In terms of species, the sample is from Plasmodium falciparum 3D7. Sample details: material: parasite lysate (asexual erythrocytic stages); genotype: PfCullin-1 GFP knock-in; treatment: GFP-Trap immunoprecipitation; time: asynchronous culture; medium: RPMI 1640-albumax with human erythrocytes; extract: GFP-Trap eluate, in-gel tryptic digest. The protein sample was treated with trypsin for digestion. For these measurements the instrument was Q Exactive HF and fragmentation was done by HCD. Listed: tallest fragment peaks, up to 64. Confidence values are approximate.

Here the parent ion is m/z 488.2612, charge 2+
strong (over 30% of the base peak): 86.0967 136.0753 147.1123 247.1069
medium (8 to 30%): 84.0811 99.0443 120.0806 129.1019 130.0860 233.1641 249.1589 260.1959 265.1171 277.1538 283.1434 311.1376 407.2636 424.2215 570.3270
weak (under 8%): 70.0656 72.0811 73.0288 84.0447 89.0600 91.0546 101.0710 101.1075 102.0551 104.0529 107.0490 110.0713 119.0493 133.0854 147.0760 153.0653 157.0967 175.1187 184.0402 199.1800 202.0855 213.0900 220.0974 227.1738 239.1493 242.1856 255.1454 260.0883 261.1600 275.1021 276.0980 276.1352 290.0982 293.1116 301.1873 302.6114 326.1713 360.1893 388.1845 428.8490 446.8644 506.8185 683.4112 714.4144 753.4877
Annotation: 147.1123 -> y1 +K | 260.1959 -> y2 +L | 407.2636 -> y3 +F | 570.3270 -> y4 +Y | 683.4112 -> y5 +L | 293.1116 -> b2 +EY | 129.1019 -> y1-H2O | 130.0860 -> y1-NH3 | 242.1856 -> y2-H2O | 277.1538 -> y4-NH3^2 | 275.1021 -> b2-H2O | 388.1845 -> b3-H2O | 102.0551 -> a1 | 265.1171 -> a2 | 233.1641 -> internal FL-CO | 261.1600 -> internal FL | 283.1434 -> internal YF-CO | 311.1376 -> internal YF | 424.2215 -> internal LYF | 84.0447 -> immonium E-H2O | 84.0811 -> immonium K-NH3 | 86.0967 -> immonium L/I | 101.1075 -> immonium K | 120.0806 -> immonium F | 136.0753 -> immonium Y
Peptide candidates:
1) EYLYFLK (confidence 0.98)
Modifications: none
Chemical formula: C50H70N8O12
Theoretical neutral mass: 974.5113 Da
Error: -3.6 ppm
Intensity explained: 75%
Order not shown by the fragments: E1-Y2